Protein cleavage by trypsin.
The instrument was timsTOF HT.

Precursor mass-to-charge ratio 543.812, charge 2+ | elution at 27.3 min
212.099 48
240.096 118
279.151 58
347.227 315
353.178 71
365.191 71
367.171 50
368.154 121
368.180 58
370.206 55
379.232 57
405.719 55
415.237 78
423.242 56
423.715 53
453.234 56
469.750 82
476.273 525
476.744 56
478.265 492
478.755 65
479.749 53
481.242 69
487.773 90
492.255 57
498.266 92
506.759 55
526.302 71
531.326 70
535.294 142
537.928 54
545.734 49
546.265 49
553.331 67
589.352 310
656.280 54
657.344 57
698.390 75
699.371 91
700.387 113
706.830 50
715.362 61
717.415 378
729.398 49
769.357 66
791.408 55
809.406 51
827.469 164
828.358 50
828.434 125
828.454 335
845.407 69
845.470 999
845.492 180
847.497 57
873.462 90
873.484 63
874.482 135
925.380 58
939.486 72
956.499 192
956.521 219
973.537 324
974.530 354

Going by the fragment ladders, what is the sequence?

The neutral mass calculated from the precursor m/z 543.812 and charge 2+ is 1085.609 Da.

The y ladder begins at 19.018 (water plus a proton) and is read from the C-terminus:
y(n) 347.227: +328.209 = a gap that this step does not resolve
y(n) 476.273: +129.046 = E
y(n) 589.352: +113.079 = L/I
y(n) 717.415: +128.063 = Q
y(n) 845.470: +128.055 = Q
y(n) 973.537: +128.067 = Q
Subtracting the last y ion from MH+: 113.08 = L/I

From the N-terminus, the b series, with one proton (1.007) as its origin:
b(n) 370.206: +369.199 = a gap that this step does not resolve
b(n) 498.266: +128.060 = Q

From these steps alone: LQQQLE[gap 328.209]. I and L are not distinguished.

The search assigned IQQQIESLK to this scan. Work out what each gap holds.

SLK weighs 328.211, for the gap of 328.209.
Whole peptide: calculated 1085.608 Da, measured 1085.609.

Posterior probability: 0.99
Fragment matches:
347.227  y3
476.273  y4
589.352  y5
717.415  y6
845.470  y7
423.242  y7++
973.537  y8
370.206  b3
498.266  b4
700.387  y6-NH3
827.469  y7-H2O
828.454  y7-NH3
956.499  y8-NH3
478.265  y8-H2O++
478.755  y8-NH3++
353.178  b3-NH3
481.242  b4-NH3
809.406  b7-H2O
535.294  parent-NH3++